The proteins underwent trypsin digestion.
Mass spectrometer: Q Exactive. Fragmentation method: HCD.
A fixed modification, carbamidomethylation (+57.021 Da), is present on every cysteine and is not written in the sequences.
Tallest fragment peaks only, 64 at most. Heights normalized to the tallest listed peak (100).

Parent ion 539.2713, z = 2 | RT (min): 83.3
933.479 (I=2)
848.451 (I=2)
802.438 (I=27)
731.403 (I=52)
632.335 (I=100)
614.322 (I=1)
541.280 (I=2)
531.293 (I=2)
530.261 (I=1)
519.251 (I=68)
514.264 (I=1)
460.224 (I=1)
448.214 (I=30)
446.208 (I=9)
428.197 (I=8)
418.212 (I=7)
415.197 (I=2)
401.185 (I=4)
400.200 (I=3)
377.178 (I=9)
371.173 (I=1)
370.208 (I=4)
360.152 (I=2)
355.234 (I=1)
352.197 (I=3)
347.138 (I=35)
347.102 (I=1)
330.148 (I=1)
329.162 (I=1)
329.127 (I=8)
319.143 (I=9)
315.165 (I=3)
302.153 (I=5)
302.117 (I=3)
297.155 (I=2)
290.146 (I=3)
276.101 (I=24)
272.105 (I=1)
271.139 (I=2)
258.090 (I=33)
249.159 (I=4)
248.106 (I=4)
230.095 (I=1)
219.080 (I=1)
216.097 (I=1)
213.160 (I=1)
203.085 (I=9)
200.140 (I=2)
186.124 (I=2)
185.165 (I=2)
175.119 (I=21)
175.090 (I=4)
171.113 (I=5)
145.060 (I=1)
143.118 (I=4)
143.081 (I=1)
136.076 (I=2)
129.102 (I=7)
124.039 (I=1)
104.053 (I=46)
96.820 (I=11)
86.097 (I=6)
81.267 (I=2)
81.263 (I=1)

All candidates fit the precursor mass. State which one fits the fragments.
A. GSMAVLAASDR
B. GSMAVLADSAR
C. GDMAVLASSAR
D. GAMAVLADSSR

A, that is, GSMAVLAASDR.

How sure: very high, 99%
Identified fragments: 632.335 [y6+]; 519.251 [y5+]; 731.403 [y7+]; 104.053 [Imm-M]; 347.138 [b4+]; 258.090 [b3-H2O+]; 448.214 [y4+]; 802.438 [y8+]; 276.101 [b3+]; 175.119 [y1+]; 319.143 [a4+]; 377.178 [y3+]; 446.208 [b5+]; 203.085 [internal MA]; 329.127 [b4-H2O+]; 428.197 [b5-H2O+]; 418.212 [a5+]; 86.097 [Imm-L/I]; 171.113 [internal AV]; 302.153 [internal MAV]; 143.118 [internal AV-CO]; 175.090 [internal MA-CO]; 248.106 [a3+]; 290.146 [y2+]; 541.280 [b6-H2O+]; 933.479 [y9+]; 185.165 [internal VL-CO]; 360.152 [y3-NH3+]; 355.234 [internal AVLA]; 213.160 [internal VL]; 219.080 [internal SM]; 530.261 [precursor-H2O++]; 143.081 [internal AA]; 614.322 [y6-H2O+]; 145.060 [b2+]